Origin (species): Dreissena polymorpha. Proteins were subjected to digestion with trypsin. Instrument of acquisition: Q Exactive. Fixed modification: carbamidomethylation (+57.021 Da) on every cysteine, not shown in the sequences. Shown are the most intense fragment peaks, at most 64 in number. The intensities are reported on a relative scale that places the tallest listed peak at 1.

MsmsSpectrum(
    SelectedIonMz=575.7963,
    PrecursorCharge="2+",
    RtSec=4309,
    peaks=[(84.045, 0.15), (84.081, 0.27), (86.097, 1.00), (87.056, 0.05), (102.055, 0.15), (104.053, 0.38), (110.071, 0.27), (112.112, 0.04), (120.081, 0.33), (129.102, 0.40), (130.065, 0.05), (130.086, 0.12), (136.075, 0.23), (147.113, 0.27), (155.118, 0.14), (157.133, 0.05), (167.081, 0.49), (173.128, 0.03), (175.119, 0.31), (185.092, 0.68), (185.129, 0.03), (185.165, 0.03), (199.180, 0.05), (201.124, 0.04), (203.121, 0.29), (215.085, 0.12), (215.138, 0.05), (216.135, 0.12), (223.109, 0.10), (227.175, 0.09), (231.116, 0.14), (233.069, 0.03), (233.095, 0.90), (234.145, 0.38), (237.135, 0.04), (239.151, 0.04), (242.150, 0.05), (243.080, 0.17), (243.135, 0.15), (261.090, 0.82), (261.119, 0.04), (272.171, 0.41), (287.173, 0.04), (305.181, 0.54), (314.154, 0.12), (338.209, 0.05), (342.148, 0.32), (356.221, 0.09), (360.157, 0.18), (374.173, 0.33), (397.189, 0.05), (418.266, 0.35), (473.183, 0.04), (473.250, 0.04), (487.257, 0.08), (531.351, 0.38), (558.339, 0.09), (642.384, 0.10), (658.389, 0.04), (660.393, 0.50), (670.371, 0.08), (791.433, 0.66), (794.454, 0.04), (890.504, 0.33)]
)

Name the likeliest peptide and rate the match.
EMVMELLASK
Conf.: secure, 99%

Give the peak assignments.
147.11 [y1], 234.15 [y2], 305.18 [y3], 418.27 [y4], 531.35 [y5], 660.39 [y6], 791.43 [y7], 890.50 [y8], 261.09 [b2], 360.16 [b3], 129.10 [y1-H2O], 130.09 [y1-NH3], 216.14 [y2-H2O], 287.17 [y3-H2O], 642.38 [y6-H2O], 243.08 [b2-H2O], 342.15 [b3-H2O], 102.06 [a1], 233.10 [a2], 157.13 [internal LA-CO], 185.13 [internal LA], 199.18 [internal LL-CO], 203.12 [internal MV-CO], 215.14 [internal EL-CO], 227.18 [internal LL], 231.12 [internal MV], 243.14 [internal EL], 338.21 [internal ELL-H2O], 356.22 [internal ELL], 374.17 [internal MEL], 487.26 [internal MELL], 84.05 [imm(E-H2O)], 84.08 [imm(K-NH3)], 86.10 [imm(L/I)], 104.05 [imm(M)]

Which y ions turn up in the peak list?
y1, y2, y3, y4, y5, y6, y7 and y8.

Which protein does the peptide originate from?
K Homology domain-containing protein (DPMN_166888, A0A9D4EXT1), residues 296 to 305; number of other genes with the same peptide: 2.

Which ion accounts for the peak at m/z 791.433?
The ion at m/z 791.433 is y7, corresponding to the last 7 residues (MELLASK), charge 1+.

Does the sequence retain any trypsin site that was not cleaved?
No missed sites.